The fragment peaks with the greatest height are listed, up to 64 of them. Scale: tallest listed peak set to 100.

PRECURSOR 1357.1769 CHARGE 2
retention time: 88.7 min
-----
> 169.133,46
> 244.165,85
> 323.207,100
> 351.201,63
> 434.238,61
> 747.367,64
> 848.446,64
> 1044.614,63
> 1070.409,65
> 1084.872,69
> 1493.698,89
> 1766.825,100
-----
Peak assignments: 244.165 y2, 323.207 a4, 351.201 b4, 434.238 b5-H2O, 747.367 y6, 848.446 b9, 1493.698 y13, 1766.825 y16
Likeliest peptide: PGPVTGPIEVSSVSAESC[Carbamidomethyl]VLSWTEPK, tentative
Measured neutral mass: 2712.339 Da

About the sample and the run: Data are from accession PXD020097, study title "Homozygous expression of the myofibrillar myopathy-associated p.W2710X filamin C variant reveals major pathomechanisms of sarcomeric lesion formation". Origin (species): Mus musculus. Recorded for this sample: material: soleus muscle fiber sarcoplasm, laser-microdissected; extract: tryptic digest. Cleavage enzyme: trypsin. The instrument in this experiment was Q Exactive.